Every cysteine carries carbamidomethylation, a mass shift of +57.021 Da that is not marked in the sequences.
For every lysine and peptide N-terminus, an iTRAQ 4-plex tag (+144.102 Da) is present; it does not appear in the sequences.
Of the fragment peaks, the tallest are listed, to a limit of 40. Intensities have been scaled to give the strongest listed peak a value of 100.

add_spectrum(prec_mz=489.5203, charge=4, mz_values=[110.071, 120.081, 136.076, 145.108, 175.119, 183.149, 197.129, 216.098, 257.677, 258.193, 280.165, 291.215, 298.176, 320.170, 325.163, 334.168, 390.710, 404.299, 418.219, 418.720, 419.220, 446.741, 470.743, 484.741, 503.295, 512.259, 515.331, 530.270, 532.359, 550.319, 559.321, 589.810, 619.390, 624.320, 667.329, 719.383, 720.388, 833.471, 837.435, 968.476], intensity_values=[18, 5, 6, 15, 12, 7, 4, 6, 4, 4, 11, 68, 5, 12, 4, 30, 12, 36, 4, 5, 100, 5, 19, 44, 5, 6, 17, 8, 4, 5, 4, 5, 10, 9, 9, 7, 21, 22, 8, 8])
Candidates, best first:
1. GSPGSHLGMPLSASQIK (prob. 99%)
Calculated mass: 1954.0550 Da
Error: -1.5 ppm
Explained intensity: 74%
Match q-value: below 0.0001
From protein: Lymphocyte antigen 6 complex locus protein G5b (Ly6g5b, Q8K1T4)
Residues: 118-134
Taxon: Mus musculus
Neutral mass: 1954.052 Da
Order not shown by the fragments: G1-S5, P10-L11, S12-A13
Peak annotations: 110.07 is immonium H, 145.11 is intact tag, 216.10 is int(SQ), 280.17 is int(PLS-H2O), 291.22 is y1, 298.18 is int(PLS), 325.16 is b6-H2O²⁺, 334.17 is b6²⁺, 390.71 is b7²⁺, 404.30 is y2, 419.22 is b8²⁺, 484.74 is b9²⁺, 512.26 is b5-H2O, 515.33 is y3-NH3, 530.27 is b5, 532.36 is y3, 589.81 is b11²⁺, 619.39 is y4, 624.32 is b12-H2O²⁺, 667.33 is b6, 837.44 is b8, 968.48 is b9

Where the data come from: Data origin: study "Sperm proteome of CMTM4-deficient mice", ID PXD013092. Sample from Mus musculus. Sample details: material: sperm; itraq mix: Cmtm4 knockout and wild type. The protein sample was treated with trypsin for digestion. The instrument was Q Exactive.